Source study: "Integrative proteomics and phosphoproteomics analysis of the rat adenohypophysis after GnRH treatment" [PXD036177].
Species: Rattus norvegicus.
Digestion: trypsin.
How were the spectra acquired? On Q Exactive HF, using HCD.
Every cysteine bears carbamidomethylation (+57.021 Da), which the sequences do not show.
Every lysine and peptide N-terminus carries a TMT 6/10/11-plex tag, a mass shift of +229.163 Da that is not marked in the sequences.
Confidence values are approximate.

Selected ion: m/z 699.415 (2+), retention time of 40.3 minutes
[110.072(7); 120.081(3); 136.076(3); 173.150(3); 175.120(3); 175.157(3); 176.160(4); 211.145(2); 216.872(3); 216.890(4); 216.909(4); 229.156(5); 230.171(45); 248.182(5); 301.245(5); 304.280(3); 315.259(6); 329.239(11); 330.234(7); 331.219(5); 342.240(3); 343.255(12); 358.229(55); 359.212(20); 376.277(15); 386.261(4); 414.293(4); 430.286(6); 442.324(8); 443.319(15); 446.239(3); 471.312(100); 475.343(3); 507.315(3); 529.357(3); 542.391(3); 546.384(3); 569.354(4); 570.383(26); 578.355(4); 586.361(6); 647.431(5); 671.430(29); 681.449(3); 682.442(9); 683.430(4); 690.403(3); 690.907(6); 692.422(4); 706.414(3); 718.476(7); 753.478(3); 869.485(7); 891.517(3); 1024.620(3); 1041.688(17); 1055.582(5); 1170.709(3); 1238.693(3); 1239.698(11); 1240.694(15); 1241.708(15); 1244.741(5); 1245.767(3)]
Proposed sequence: LSVYQAMK (prob. 0.90)
Modifications: only the fixed ones
Formula: C58[13C]8H110N12[15N]2O16S
Protein: Plectin (Plec, P30427)
Order not fixed by the main ion series: none
Ions assigned: Y immonium at 136.076, intact tag at 230.171, a1 at 315.259, b1 at 343.255, y1 at 376.277, b2 at 430.286, y2 at 507.315, b3 at 529.357, y3 at 578.355, p-NH3^2 at 690.907, b4 at 692.422, y4 at 706.414, y5 at 869.485, b6 at 891.517, y7 at 1055.582